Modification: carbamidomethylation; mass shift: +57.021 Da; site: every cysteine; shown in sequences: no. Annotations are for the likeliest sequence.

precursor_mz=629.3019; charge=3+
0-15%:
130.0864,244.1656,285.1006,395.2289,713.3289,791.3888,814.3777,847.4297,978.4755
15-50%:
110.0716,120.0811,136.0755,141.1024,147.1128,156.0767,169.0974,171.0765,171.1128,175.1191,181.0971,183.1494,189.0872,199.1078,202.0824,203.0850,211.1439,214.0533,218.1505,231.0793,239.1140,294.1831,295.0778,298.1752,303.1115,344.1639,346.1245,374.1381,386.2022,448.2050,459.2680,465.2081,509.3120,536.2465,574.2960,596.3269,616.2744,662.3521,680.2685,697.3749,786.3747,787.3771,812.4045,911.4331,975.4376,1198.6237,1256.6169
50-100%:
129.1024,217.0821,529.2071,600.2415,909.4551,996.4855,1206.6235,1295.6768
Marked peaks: imm(H) 110.0716, y1 175.1191, SGG internal 202.0824, b2-CH4SO 231.0793, b2 295.0778, PLS internal 298.1752, b3-CH4SO 344.1639, PLSP internal 395.2289, y4 459.2680, y5 596.3269, b7-CH4SO 616.2744, b7 680.2685, y6 697.3749, b8-CH4SO 713.3289, y7 812.4045, y8 909.4551, y9-H2O 978.4755, y9 996.4855, y11 1206.6235
Candidate: M[Oxidation]M[Oxidation]ISGGAPLSPDTHGQVR (high)
Chemical formula: C77H128N24O27S2
Monoisotopic mass: 1884.8822 Da
Precursor error: +0.9 ppm
Bonds covered: 9 of 17
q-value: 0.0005

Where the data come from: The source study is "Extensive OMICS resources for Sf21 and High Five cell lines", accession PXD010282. The study covers Spodoptera frugiperda and Trichoplusia ni. Experimental condition: strain: Sf21; material: cells; extract: tryptic peptides, high pH reversed-phase prefractionated; method: MaxQuant Andromeda peak list, HCD FTMS. Proteolysis: trypsin. The peak lists were processed by MaxQuant, which moves fragments of known charge to their 1+ m/z.